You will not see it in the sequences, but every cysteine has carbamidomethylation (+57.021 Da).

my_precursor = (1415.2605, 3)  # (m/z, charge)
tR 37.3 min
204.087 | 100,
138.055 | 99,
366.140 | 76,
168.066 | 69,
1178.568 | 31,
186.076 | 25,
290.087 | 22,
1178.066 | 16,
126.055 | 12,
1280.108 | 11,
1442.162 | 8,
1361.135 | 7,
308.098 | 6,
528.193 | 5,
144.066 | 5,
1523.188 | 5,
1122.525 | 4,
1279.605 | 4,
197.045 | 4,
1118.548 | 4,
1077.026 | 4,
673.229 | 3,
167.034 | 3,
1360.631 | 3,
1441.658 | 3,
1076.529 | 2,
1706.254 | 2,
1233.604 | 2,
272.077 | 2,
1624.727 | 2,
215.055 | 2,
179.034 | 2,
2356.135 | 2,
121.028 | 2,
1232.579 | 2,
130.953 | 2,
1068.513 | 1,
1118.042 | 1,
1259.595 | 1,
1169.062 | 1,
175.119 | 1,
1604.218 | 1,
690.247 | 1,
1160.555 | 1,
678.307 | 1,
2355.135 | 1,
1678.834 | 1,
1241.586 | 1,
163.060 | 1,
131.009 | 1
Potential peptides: no confident match
Precursor neutral mass: 4242.760 Da

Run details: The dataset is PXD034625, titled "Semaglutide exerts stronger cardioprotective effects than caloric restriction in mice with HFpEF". The biological source of the sample is Mus musculus. The sample: material: blood plasma. Proteins were proteolysed with trypsin. Fragmentation | HCD.